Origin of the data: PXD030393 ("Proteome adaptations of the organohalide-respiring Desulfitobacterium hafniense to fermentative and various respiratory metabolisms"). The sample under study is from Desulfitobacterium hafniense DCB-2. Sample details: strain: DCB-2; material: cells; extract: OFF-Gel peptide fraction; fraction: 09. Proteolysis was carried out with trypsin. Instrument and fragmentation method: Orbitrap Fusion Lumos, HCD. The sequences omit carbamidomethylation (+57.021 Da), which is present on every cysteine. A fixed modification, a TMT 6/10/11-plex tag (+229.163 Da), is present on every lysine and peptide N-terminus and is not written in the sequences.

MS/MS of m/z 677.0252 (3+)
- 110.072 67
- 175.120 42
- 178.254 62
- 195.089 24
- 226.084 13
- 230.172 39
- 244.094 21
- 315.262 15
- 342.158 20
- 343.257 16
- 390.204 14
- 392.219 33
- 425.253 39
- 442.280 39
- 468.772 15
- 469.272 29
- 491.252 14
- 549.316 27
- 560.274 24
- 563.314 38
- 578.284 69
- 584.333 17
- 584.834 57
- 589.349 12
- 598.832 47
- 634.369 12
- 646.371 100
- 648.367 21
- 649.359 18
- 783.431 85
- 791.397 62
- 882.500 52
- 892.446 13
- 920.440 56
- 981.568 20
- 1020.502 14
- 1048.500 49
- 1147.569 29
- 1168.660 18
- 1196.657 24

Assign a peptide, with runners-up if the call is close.
CTSVNEQVVHGFPGLR
Match confidence: high, 99%

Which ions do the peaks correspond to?
* 646.371 = y6+
* 783.431 = y7+
* 578.284 = b3+
* 110.072 = imm. H
* 791.397 = b5+
* 920.440 = b6+
* 882.500 = y8+
* 1048.500 = b7+
* 175.120 = y1+
* 442.280 = y4+
* 230.172 = tag ion
* 425.253 = y4-NH3+
* 392.219 = y7++
* 1147.569 = b8+
* 195.089 = HG internal
* 560.274 = b3-H2O+
* 244.094 = NE internal
* 981.568 = y9+
* 342.158 = HGF internal
* 491.252 = b2+
* 1020.502 = a7+
* 390.204 = b1+
* 892.446 = a6+
* 226.084 = NE-H2O internal
* 589.349 = y5+

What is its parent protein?
Methionine aminopeptidase (map, B8G1Y8), residues 68 to 83.

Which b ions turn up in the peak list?
b1, b2, b3, b5, b6, b7 and b8.

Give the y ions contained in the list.
y1, y4, y5, y6, y7, y8 and y9.